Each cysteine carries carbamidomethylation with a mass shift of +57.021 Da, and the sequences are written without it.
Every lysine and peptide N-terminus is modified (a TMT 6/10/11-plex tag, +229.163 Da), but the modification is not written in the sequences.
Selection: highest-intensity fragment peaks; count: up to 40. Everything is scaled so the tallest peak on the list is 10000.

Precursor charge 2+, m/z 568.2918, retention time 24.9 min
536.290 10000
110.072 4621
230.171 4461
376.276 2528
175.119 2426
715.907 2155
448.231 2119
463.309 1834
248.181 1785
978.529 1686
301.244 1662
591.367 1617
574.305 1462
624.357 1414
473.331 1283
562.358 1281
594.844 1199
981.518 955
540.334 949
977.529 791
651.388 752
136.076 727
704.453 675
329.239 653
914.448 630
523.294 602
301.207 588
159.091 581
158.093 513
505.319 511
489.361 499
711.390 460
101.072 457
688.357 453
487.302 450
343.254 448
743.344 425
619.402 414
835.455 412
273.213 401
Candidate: VM[+15.9949]PDSWR
Estimated confidence: 90%
Precursor error: -0.4 ppm; Share of listed intensity explained: 44%; Cleavages seen: 3 of 6; Neutral mass: 1134.569 Da; Stretches of unproven order: M2-D4, S5-W6
Peaks accounted for: 158.093 [y1-NH3], 159.091 [immonium W], 175.119 [y1], 230.171 [whole tag], 301.244 [a1], 329.239 [b1], 448.231 [y3], 536.290 [parent-CH4SO 2+], 624.357 [b4-CH4SO], 688.357 [b4], 711.390 [b5-CH4SO], 743.344 [y6-CH4SO]

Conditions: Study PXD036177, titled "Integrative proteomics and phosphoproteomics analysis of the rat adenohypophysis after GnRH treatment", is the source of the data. Species of origin: Rattus norvegicus. Sample conditions: material: adenohypophysis; multiplexed conditions: negative control and GnRH (gonadorelin) treated. Digested with trypsin. Recorded with HCD fragmentation (instrument: Q Exactive HF).